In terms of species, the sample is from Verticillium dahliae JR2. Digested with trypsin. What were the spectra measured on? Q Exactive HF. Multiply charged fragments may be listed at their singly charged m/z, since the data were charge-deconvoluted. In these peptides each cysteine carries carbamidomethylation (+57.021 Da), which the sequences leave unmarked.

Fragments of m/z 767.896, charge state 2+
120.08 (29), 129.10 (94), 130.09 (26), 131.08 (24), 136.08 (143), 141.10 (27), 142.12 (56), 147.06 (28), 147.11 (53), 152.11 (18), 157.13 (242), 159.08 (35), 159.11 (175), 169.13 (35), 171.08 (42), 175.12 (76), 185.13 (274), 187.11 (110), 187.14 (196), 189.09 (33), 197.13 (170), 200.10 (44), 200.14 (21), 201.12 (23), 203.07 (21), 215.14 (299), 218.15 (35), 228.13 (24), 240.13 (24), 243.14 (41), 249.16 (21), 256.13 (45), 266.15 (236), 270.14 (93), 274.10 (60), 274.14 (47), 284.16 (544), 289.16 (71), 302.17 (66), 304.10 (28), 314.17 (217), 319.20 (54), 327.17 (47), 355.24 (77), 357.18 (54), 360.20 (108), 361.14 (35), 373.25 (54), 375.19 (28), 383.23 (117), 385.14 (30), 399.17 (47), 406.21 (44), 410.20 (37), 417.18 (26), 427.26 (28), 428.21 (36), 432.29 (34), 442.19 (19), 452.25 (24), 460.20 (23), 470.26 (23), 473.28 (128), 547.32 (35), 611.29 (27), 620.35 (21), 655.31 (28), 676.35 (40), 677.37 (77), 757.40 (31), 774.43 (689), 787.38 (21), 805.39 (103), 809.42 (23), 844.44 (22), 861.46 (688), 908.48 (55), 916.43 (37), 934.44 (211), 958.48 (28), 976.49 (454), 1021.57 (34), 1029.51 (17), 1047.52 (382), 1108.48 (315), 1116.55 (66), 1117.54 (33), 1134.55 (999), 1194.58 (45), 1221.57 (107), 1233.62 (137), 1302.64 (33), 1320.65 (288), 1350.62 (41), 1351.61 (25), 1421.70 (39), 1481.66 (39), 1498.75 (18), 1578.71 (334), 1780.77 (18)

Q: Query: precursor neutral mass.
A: By the relation M = (m/z − 1.00728) × 2, M is 1533.777 Da.

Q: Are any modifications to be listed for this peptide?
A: Nope.

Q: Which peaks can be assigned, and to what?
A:
120.08 imm. F
131.08 int(SA-CO)
157.13 int(LA-CO)
159.08 int(SA)
159.11 int(SV-CO)
171.08 int(TS-H2O)
175.12 y1+
185.13 int(LA)
187.11 int(SV)
187.14 a2+
189.09 int(TS)
197.13 b2-H2O+
203.07 int(DS)
215.14 b2+
256.13 int(SVS-H2O)
274.10 int(SAD)
274.14 int(SVS)
284.16 b3-H2O+
289.16 y2+
302.17 b3+
360.20 y3+
361.14 int(SADS)
375.19 int(TSVS)
383.23 b4-H2O+
470.26 b5-H2O+
473.28 y4+
620.35 y5+
677.37 y6+
757.40 y7-NH3+
774.43 y7+
844.44 y8-NH3+
861.46 y8+
958.48 y9-H2O+
976.49 y9+
1029.51 y10-H2O+
1047.52 y10+
1116.55 y11-H2O+
1117.54 y11-NH3+
1134.55 y11+
1233.62 y12+
1302.64 y13-H2O+
1320.65 y13+
1421.70 y14+

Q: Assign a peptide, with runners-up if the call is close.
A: ITSVSADSPGFLANR
Posterior probability: 99%
Could also be: n/a

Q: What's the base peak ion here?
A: The ion observed at m/z 1134.55 is y11+. It represents the last 11 residues (SADSPGFLANR), charge 1+.

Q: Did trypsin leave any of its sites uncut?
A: None present.

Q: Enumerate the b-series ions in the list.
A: b2 and b3.

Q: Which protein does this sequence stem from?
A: 3-hydroxybutyryl-CoA dehydrogenase (BJF96_g7162, A0AA45AJL4), residues 208 to 222 (shared; other genes: 1).